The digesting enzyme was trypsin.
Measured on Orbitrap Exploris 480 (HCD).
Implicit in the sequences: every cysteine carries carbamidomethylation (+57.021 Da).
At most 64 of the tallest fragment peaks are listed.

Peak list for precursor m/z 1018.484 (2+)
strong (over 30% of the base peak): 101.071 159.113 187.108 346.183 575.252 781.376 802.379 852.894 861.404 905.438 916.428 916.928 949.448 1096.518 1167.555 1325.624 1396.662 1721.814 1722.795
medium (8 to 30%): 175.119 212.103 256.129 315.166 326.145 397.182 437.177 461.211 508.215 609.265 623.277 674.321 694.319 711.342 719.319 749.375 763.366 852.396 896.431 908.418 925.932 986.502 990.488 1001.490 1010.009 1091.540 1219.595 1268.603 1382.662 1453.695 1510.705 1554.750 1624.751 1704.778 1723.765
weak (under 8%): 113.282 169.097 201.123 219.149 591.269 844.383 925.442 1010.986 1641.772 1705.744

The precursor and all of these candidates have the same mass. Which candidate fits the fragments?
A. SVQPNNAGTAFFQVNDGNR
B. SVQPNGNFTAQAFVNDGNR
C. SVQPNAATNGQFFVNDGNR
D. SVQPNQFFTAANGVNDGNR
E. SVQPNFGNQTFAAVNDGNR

The answer is A, SVQPNNAGTAFFQVNDGNR. Matched b and y ions by option: 20 for A, 15 for B, 13 for C, 14 for D and 13 for E.

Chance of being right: 99%
Interpreted peaks:
- 175.119: y1
- 346.183: y3
- 461.211: y4
- 575.252: y5
- 674.321: y6
- 802.379: y7
- 949.448: y8
- 1096.518: y9
- 1167.555: y10
- 1268.603: y11
- 1325.624: y12
- 1396.662: y13
- 1510.705: y14
- 1624.751: y15
- 1721.814: y16
- 861.404: y16 2+
- 925.442: y17 2+
- 187.108: b2
- 315.166: b3
- 711.342: b7
- 1704.778: y16-NH3
- 852.894: y16-NH3 2+
- 916.428: y17-H2O 2+
- 916.928: y17-NH3 2+
- 169.097: b2-H2O
- 623.277: b6-NH3
- 694.319: b7-NH3
- 159.113: a2
- 212.103: internal PN
- 326.145: internal PNN
- 397.182: internal PNNA
- 101.071: immonium Q